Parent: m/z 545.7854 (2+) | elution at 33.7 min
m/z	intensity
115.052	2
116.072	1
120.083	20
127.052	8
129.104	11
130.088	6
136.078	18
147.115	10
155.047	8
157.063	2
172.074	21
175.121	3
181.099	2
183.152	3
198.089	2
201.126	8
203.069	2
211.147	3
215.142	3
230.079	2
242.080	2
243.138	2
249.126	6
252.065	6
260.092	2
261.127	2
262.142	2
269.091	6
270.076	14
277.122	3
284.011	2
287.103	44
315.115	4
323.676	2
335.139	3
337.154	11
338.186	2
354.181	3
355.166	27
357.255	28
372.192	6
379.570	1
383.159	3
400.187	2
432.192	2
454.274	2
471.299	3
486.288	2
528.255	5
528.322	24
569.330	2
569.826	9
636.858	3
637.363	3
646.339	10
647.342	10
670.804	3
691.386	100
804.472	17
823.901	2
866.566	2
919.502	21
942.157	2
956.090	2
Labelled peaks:
* 147.115 = y1+
* 357.255 = y3+
* 471.299 = y4+
* 528.322 = y5+
* 691.386 = y6+
* 804.472 = y7+
* 919.502 = y8+
* 172.074 = b2+
* 287.103 = b3+
* 400.187 = b4+
* 129.104 = y1-H2O+
* 130.088 = y1-NH3+
* 454.274 = y4-NH3+
* 155.047 = b2-NH3+
* 269.091 = b3-H2O+
* 270.076 = b3-NH3+
* 383.159 = b4-NH3+
* 372.192 = a4+
* 183.152 = int PI-CO
* 211.147 = int PI
* 230.079 = int ND
* 335.139 = int YGN
* 432.192 = int YGNP
* 136.078 = immonium Y
Assignment: GNDIYGNPIK, probability 0.99
Mods: none
Precursor mass error: +9.9 ppm
Share of listed intensity explained: 66%
Organism: Homo sapiens

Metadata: The sample was obtained from Homo sapiens. Fragmentation was done with HCD.